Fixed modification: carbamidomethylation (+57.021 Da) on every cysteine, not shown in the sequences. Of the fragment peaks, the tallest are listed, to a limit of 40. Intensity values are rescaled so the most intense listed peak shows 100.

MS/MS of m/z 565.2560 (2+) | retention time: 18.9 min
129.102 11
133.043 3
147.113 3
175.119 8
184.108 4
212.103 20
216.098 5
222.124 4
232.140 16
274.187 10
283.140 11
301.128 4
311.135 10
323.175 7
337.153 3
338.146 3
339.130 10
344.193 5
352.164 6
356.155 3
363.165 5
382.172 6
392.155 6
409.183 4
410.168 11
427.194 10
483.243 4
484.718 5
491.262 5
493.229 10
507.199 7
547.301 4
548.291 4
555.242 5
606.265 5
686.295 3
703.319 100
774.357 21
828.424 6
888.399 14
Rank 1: SGPNAPVCN[Deamidated]GR
ID confidence: high, 99%
Molecular formula: C44H72N16O17S | Protein: Integrin beta subunit tail domain-containing protein (LOC127367762, A0A8C4GLZ1) | Taxon: Dicentrarchus labrax | Observed mass: 1128.497 Da | Residues the ladder does not order: S1-G2, C8-N9
Identified fragments:
133.043: Imm-C(cam)
175.119: y1
184.108: internal PN-CO
212.103: internal PN
232.140: y2
283.140: internal PNA
338.146: b4-H2O
339.130: b4-NH3
352.164: y6++
356.155: b4
409.183: b5-H2O
410.168: b5-NH3
427.194: b5
484.718: y9-NH3++
493.229: y9++
507.199: y4
606.265: y5
686.295: y6-NH3
703.319: y6
774.357: y7
888.399: y8

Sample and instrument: Species of origin: Dicentrarchus labrax. Conditions of this sample: material: blood serum. Digestion of the proteins employed trypsin. Spectra were acquired on Orbitrap Exploris 480.